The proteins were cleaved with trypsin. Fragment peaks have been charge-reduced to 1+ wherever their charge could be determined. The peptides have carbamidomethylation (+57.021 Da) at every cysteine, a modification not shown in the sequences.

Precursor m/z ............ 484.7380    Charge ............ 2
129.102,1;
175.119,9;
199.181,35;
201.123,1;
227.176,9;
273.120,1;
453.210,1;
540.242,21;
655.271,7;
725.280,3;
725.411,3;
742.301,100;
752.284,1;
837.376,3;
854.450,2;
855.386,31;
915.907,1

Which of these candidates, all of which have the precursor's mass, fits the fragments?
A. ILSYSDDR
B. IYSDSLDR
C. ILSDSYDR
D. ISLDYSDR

C, i.e. ILSDSYDR.

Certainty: 0.99
Labelled peaks: 742.301 y6; 199.181 a2; 855.386 y7; 540.242 y4; 175.119 y1; 227.176 b2; 655.271 y5; 725.280 y6-NH3; 837.376 y7-H2O; 453.210 y3; 273.120 y2-NH3; 201.123 int LS